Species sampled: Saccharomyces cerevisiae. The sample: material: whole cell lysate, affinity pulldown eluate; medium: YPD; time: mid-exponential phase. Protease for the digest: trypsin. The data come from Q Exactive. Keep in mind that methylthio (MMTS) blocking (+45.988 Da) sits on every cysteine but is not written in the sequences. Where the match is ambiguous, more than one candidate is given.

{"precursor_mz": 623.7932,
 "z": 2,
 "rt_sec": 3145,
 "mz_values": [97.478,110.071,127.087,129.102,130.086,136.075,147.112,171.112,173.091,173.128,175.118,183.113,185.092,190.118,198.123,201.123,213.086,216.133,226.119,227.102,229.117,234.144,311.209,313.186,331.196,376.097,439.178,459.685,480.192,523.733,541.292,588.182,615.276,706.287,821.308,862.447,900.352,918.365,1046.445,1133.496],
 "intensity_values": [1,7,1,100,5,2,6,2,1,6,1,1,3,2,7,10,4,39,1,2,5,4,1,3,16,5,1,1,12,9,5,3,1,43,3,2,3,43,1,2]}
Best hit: ISKPDPECPSK
Posterior probability: 99%
Calculated mass: 1245.5733 Da; Share of listed intensity explained: 90%; Bond coverage: 9 of 10; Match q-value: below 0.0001; Source protein: Protein ECM21 (ECM21, P38167); Residues: 849-859; Observed mass: 1245.572 Da
Peak labels:
129.10: y1-H2O
130.09: y1-NH3
147.11: y1
173.13: a2
183.11: b2-H2O
185.09: int. PS
201.12: b2
213.09: int. PD
216.13: y2-H2O
227.10: int. PE
234.14: y2
311.21: b3-H2O
313.19: y3-H2O
331.20: y3
376.10: int. PEC
439.18: int. PDPE
459.69: y8(2+)
480.19: y4
523.73: y9(2+)
541.29: b5
615.28: precursor-NH3(2+)
706.29: y6
821.31: y7
900.35: y8-H2O
918.37: y8
1133.50: y10